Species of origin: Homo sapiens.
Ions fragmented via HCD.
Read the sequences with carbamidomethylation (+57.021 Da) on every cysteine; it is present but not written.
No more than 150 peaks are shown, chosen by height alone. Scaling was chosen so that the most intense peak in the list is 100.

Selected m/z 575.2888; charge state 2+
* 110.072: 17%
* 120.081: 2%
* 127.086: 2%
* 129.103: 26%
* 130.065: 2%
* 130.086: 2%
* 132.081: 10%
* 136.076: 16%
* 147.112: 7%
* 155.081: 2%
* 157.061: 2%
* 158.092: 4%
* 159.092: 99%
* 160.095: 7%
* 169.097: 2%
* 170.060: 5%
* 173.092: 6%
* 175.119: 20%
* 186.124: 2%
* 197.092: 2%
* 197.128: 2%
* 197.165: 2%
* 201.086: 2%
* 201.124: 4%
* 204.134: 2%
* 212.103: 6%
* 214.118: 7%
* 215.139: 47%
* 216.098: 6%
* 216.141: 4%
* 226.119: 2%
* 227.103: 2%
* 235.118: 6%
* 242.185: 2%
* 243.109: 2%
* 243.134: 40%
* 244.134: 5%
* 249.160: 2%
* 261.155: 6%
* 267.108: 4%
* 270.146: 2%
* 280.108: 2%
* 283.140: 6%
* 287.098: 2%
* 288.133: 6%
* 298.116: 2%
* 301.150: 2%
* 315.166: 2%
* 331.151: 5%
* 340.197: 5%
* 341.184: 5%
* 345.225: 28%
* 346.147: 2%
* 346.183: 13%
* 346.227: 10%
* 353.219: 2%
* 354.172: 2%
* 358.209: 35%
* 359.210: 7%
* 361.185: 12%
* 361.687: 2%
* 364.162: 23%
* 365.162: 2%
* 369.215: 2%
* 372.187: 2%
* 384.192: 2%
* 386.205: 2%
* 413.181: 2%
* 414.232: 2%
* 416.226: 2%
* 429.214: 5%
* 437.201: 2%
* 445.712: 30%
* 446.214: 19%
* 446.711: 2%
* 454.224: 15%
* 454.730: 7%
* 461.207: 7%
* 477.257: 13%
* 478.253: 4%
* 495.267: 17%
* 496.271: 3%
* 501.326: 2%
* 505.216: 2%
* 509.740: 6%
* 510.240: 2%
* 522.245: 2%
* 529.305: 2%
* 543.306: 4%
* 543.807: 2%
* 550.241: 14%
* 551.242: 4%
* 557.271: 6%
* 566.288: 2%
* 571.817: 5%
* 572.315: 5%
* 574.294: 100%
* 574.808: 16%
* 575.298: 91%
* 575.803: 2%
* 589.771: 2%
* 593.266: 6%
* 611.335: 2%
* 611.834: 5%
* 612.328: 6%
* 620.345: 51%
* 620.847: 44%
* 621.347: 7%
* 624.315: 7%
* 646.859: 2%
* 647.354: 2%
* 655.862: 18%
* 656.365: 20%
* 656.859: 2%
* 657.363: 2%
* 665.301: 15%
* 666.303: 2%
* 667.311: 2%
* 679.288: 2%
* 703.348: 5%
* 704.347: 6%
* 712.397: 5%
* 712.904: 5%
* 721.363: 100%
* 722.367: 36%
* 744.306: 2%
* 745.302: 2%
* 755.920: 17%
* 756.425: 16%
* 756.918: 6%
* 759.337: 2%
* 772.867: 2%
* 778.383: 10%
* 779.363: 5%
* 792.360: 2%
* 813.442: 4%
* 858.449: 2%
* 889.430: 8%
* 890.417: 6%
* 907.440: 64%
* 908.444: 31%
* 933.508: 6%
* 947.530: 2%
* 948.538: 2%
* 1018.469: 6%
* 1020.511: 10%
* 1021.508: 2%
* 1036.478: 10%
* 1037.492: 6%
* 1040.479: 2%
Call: IEWPEHPNK
Match confidence: firm, 99%
Theoretical neutral mass: 1148.5615 Da; Precursor error: +1.4 ppm; Share of listed intensity explained: 50%; Protein match: Substance-P receptor (TACR1, P25103); Organism: Homo sapiens; Residues whose order the peaks leave open: none
Ions assigned: 147.112 y1, 261.155 y2, 358.209 y3, 495.267 y4, 624.315 y5, 721.363 y6, 361.185 y6++, 907.440 y7, 454.224 y7++, 1036.478 y8, 243.134 b2, 429.214 b3, 792.360 b6, 889.430 b7, 129.103 y1-H2O, 130.086 y1-NH3, 340.197 y3-H2O, 341.184 y3-NH3, 477.257 y4-H2O, 703.348 y6-H2O, 890.417 y7-NH3, 445.712 y7-NH3++, 1018.469 y8-H2O, 509.740 y8-H2O++, 215.139 a2, 566.288 prec-H2O++, 212.103 int PN, 227.103 int PE, 235.118 int HP, 267.108 int EH, 364.162 int PEH, 413.181 int EWP, 550.241 int WPEH, 110.072 imm H, 159.092 imm W, 160.095 imm W M+1, 216.141 a2 M+1, 359.210 y3 M+1, 361.687 y6++ M+1, 446.214 y7-NH3++ M+1, 454.730 y7++ M+1, 496.271 y4 M+1, 510.240 y8-H2O++ M+1, 551.242 int WPEH M+1, 722.367 y6 M+1, 908.444 y7 M+1